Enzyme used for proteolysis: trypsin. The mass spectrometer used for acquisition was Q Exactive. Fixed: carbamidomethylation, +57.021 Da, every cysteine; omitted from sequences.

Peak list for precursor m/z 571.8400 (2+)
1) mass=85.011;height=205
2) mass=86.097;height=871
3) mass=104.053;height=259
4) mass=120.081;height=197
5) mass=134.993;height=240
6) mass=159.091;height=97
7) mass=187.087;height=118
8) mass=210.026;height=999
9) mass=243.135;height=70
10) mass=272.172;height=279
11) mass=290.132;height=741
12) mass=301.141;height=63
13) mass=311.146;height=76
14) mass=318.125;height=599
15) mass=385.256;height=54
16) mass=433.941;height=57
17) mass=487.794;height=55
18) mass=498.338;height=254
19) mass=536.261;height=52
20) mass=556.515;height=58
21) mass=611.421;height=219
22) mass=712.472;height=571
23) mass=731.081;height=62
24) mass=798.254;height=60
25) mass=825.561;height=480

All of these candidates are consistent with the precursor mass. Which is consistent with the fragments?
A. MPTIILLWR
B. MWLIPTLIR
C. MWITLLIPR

The answer is C. Counting the matched b and y ions gives 0 for A, 3 for B and 7 for C.

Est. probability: 99%
Peak annotations:
ion	m/z
immonium L/I	86.097
a2+	290.132
b2+	318.125
y6+	712.472
y7+	825.561
y2+	272.172
immonium M	104.053
y4+	498.338
y5+	611.421
immonium W	159.091
y3+	385.256